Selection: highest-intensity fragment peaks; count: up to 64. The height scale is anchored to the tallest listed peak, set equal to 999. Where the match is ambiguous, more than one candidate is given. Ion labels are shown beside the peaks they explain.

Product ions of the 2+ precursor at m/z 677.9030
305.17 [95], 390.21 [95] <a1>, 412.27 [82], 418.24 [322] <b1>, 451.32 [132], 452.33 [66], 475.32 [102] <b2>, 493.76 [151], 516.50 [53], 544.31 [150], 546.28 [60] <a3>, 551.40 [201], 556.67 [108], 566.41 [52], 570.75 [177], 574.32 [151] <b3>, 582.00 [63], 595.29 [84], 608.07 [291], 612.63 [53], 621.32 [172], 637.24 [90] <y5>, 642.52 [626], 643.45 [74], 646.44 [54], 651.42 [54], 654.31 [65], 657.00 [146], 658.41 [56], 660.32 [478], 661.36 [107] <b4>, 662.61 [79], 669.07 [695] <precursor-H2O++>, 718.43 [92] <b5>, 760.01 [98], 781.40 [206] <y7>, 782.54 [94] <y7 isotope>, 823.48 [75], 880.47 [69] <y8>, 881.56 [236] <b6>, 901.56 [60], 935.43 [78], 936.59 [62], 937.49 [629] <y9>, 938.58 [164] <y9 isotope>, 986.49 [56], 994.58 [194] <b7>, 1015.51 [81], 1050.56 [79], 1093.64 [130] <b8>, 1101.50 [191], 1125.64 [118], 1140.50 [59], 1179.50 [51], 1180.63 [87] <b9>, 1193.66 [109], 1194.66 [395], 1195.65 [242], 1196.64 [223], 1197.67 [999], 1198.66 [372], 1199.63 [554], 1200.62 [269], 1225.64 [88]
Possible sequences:
  [+304.2071]-LGVSGYLVSR - 99%
PTMs: a TMTpro tag on the N-terminus
Chemical formula: C55[13C]7H104N14[15N]2O17
Calculated monoisotopic mass: 1353.7941 Da
Mass error: -1.9 ppm
Bond coverage: 9 of 9
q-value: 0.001
Protein's organism: Homo sapiens
Order not fixed by the main ion series: none

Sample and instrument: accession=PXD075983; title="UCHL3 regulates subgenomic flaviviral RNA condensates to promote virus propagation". Material from Homo sapiens was analysed. Recorded for this sample: strain: HEK293; material: streptavidin pulldown of cell lysate; extract: biotinylated proteins (BASU proximity labelling, streptavidin enrichment); mixed conditions: ZIKV sfRNA-BoxB or control RNA motif, Zika virus or mock infection. Enzyme: trypsin. Setup: Q Exactive HF, CID. Fragment tolerance: 0.5 m/z.